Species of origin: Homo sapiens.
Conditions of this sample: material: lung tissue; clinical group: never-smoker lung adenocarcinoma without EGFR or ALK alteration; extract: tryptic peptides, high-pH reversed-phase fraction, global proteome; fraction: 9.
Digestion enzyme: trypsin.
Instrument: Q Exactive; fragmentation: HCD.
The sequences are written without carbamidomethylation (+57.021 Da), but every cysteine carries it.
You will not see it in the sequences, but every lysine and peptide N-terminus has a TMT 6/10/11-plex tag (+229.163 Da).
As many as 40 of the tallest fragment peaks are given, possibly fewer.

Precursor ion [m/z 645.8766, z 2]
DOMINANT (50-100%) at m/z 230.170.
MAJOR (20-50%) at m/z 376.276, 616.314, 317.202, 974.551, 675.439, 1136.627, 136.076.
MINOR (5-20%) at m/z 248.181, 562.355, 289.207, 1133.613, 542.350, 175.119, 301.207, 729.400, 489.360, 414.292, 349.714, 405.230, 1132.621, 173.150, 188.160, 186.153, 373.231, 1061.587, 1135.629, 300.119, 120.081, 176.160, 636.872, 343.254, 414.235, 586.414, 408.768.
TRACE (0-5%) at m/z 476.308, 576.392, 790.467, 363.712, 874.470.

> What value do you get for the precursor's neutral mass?
From (m/z − 1.00728) × 2 we get 1289.739 Da.

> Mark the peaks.
y1 +K (376.276), y2 +W (562.355), y3 +L (675.439), y4 +D (790.467), y6 +PS (974.551), b1 +S (317.202), b4 +PSD (616.314), b5 +L (729.400), a1 (289.207), precursor-H2O^2 (636.872), PSD internal (300.119), intact tag (230.170)

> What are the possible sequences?
1. SPSDLWK, 99%

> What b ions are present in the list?
b1, b4 and b5.

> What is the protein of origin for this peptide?
DNA topoisomerase 2-alpha (TOP2A, P11388), residues 1162 to 1168; number of other genes with the same peptide: 1.

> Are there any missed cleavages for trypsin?
None present.